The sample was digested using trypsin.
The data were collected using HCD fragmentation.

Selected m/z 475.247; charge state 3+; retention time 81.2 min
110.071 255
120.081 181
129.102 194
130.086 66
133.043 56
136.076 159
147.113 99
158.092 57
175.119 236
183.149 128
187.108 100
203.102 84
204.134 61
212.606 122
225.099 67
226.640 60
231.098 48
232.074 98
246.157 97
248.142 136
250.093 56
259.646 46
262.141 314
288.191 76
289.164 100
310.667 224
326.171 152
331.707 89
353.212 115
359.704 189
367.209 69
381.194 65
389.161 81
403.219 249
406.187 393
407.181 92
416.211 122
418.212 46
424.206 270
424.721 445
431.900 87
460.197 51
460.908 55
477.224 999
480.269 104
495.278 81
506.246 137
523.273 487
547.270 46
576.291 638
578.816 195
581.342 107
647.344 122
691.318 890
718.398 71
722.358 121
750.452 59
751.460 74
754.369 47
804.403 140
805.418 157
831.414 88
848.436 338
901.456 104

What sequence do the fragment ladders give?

The neutral mass of the precursor (m/z 475.247, 3+) is 1422.719 Da.

y series (read from the C-terminus; start 19.018, water plus a proton):
y1 175.119: +156.101 = R
y2 246.157: +71.038 = A
y3 406.187: +160.030 = C(+57.02)
y4 477.224: +71.037 = A
y5 576.291: +99.067 = V
y6 691.318: +115.027 = D
y7 804.403: +113.085 = L/I
y8 901.456: +97.053 = P
End of the y ladder to MH+: 522.27 = a gap, not read here

b ladder, starting at 1.007 for a proton, read from the N-terminus:
b(n) 424.206: +423.199 = a gap, not read here
b(n) 523.273: +99.067 = V
b(n) 848.436: +325.163 = a gap, not read here

Reading, N- to C-terminus: (423.199 Da)VPLDVAC[Carbamidomethyl]AR (unresolved stretches are given as masses). L = Leu or Ile.

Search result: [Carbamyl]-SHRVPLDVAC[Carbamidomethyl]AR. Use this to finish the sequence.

423.199 Da is [Carbamyl]-SHR, whose residues add up to 423.198.
Peptide mass: 1422.715 Da (calculated).

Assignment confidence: 99%
Ion assignments:
110.071	immonium H
133.043	immonium C(cam)
158.092	y(1)-NH3
175.119	y(1)
212.606	b(3) 2+
232.074	int AC[Carbamidomethyl]
246.157	y(2)
250.093	b(2)-H2O
262.141	b(4) 2+
310.667	b(5) 2+
326.171	int PLD
367.209	b(6) 2+
389.161	y(3)-NH3
406.187	y(3)
407.181	b(3)-NH3
416.211	b(7)-NH3 2+
424.206	b(3)
424.721	b(7) 2+
431.900	y(11) 3+
460.197	y(4)-NH3
477.224	y(4)
495.278	a(4)
506.246	b(4)-NH3
523.273	b(4)
576.291	y(5)
578.816	y(10) 2+
647.344	y(11) 2+
691.318	y(6)
804.403	y(7)
831.414	b(7)-NH3
848.436	b(7)
901.456	y(8)